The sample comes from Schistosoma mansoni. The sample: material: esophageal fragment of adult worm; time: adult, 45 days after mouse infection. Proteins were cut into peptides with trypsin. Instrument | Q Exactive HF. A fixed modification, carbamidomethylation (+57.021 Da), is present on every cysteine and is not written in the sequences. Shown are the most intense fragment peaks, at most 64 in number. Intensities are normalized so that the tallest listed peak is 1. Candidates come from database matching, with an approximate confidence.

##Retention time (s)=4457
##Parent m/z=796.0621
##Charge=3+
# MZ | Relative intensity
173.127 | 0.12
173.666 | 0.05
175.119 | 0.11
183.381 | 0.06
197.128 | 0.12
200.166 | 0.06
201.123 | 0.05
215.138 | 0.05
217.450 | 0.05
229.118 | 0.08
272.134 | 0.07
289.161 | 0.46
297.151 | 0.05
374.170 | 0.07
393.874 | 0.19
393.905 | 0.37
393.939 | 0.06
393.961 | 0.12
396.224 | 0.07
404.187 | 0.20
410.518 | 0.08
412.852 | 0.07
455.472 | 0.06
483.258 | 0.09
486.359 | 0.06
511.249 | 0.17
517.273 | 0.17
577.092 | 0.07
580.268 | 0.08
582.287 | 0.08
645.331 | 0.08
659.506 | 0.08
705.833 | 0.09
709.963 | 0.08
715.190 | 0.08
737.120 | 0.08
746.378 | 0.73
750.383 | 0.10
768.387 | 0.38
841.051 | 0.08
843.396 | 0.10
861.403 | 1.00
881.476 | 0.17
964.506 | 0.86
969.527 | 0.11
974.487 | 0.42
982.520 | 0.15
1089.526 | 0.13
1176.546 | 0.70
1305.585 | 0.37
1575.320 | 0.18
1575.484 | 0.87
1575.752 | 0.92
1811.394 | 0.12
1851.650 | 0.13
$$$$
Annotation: {"175.12": "y1", "289.16": "y2", "404.19": "y3", "517.27": "y4", "645.33": "y5", "746.38": "y6", "861.40": "y7", "974.49": "y8", "1176.55": "y10", "1305.59": "y11", "297.15": "b4", "582.29": "b7", "768.39": "b9", "881.48": "b10", "982.52": "b11", "272.13": "y2-NH3", "843.40": "y7-H2O", "580.27": "y10-NH3++", "750.38": "b9-H2O", "964.51": "b11-H2O", "173.13": "internal TV-CO", "197.13": "internal LT-H2O", "201.12": "internal TV", "215.14": "internal LT", "229.12": "internal ID", "396.22": "internal PAGGI", "511.25": "internal PAGGID"}
Best hit: APAGGIDSVLTVESDIDTQLDNR
P(correct): 99%
Modifications: none | Precursor error: -0.6 ppm | Intensity explained: 61% | Cleavages seen: 15 of 22 | Protein's organism: Schistosoma mansoni